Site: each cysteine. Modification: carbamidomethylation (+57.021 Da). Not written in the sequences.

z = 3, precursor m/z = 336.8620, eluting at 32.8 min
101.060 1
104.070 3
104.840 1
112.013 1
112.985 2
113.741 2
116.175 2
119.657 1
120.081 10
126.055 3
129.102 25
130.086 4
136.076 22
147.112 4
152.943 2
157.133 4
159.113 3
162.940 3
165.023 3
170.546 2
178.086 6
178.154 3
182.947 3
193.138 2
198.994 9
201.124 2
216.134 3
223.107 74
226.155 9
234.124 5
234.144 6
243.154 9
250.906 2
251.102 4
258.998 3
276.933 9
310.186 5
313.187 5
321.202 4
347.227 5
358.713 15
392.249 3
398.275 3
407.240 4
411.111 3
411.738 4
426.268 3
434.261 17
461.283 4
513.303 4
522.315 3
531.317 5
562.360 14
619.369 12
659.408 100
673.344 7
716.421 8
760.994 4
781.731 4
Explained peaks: 147.112 = y1, 234.144 = y2, 347.227 = y3, 434.261 = y4, 562.360 = y5, 659.408 = y6, 411.738 = y7 2+, 129.102 = y1-H2O, 130.086 = y1-NH3, 216.134 = y2-H2O, 321.202 = y6-H2O 2+, 159.113 = a2, 313.187 = int(PKS), 426.268 = int(PKSL), 513.303 = int(PKSLS), 136.076 = imm(Y)
Suggested sequence: VSYPKSLSK (99%)
Formula: C46H77N11O14; Theoretical neutral mass: 1007.5651 Da; Precursor mass error: -1.0 ppm; Intensity explained: 46%; Bond coverage: 7 of 8; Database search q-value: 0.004; Protein: Protein kinase C alpha type (PRKCA, P17252); Residues: 555-563; Organism: Homo sapiens

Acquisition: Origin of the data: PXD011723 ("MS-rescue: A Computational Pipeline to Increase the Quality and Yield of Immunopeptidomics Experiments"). Taxon: Homo sapiens. Enzyme: none (no digestion step). Instrument = Orbitrap Fusion Lumos.